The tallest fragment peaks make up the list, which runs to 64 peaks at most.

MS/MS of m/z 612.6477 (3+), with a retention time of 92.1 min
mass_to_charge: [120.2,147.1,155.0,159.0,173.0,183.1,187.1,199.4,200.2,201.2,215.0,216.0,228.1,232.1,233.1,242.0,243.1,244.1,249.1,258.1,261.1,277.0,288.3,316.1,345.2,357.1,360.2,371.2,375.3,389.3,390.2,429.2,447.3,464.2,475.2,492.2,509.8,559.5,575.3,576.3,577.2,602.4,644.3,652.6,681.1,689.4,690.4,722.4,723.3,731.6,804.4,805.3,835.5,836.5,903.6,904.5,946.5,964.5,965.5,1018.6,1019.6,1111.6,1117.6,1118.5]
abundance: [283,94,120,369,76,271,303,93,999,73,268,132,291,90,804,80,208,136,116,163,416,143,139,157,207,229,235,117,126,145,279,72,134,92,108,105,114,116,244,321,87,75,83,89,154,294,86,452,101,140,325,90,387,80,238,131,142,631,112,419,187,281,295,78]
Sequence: NLFTGWVDVDLTDKGR
Estimated probability: 99%
Mods: none
Formula: C82H126N22O26
Intensity explained: 46%
Backbone bonds with an ion: 12 of 15
From protein: 2,3-bisphosphoglycerate-dependent phosphoglycerate mutase (gpmA, A0QR00)
Position in protein: 18-33
Observed mass: 1834.921 Da
What each peak is: 232.1 [y2] | 360.2 [y3] | 475.2 [y4] | 576.3 [y5] | 689.4 [y6] | 345.2 [y6(2+)] | 804.4 [y7] | 903.6 [y8] | 1018.6 [y9] | 509.8 [y9(2+)] | 1117.6 [y10] | 559.5 [y10(2+)] | 652.6 [y11(2+)] | 731.6 [y13(2+)] | 228.1 [b2] | 375.3 [b3] | 722.4 [y13-18(2+)] | 200.2 [a2] | 120.2 [imm(F)] | 159.0 [imm(W)] | 577.2 [y5 M+1] | 690.4 [y6 M+1] | 805.3 [y7 M+1] | 904.5 [y8 M+1] | 1019.6 [y9 M+1] | 1118.5 [y10 M+1]

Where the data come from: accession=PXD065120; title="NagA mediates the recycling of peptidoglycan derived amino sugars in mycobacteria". This one is from Mycolicibacterium smegmatis. Conditions of this sample: material: whole cells; medium: Middlebrook 7H9; time: mid-exponential phase (OD600 0.8); genotype: nagA deletion mutant. enzyme=trypsin. Tandem mass spectra were obtained on Orbitrap Fusion. Expect fragment mass errors of up to 0.5 m/z.